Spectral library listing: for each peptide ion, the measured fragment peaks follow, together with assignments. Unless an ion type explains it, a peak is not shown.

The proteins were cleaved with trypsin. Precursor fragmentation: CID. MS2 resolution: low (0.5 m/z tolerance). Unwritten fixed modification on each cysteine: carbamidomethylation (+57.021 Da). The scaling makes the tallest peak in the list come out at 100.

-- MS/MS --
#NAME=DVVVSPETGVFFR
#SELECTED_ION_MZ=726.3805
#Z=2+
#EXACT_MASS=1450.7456
1) 314.06	42 "b3"
2) 413.13	41 "b4"
3) 414.12	11 "b4 M+1"
4) 469.15	23 "y3"
5) 500.16	47 "b5"
6) 501.16	11 "b5 M+1"
7) 579.20	15 "b6-H2O"
8) 619.81	62 "y11^2"
9) 717.22	31 "parent-H2O^2"
10) 952.40	69 "y8"
11) 953.42	53 "y8 M+1"
12) 1039.39	100 "y9"
13) 1040.43	74 "y9 M+1"
14) 1138.43	25 "y10"
Chance of being right: 0.98

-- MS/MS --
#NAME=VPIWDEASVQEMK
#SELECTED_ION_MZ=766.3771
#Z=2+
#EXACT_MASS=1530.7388
1) 518.15	22 "y4-NH3"
2) 535.06	45 "y4"
3) 536.09	19 "y4 M+1"
4) 611.26	20 "b5"
5) 717.29	100 "y12^2"
6) 721.25	58 "y6"
7) 740.31	33 "b6"
8) 757.38	22 "parent-H2O^2"
9) 792.28	35 "y7"
10) 880.26	19 "b8-H2O"
11) 921.34	34 "y8"
12) 922.30	22 "y8 M+1"
13) 1036.34	67 "y9"
14) 1037.35	37 "y9 M+1"
15) 1222.41	72 "y10"
16) 1223.38	47 "y10 M+1"
17) 1335.44	19 "y11"
Chance of being right: 0.99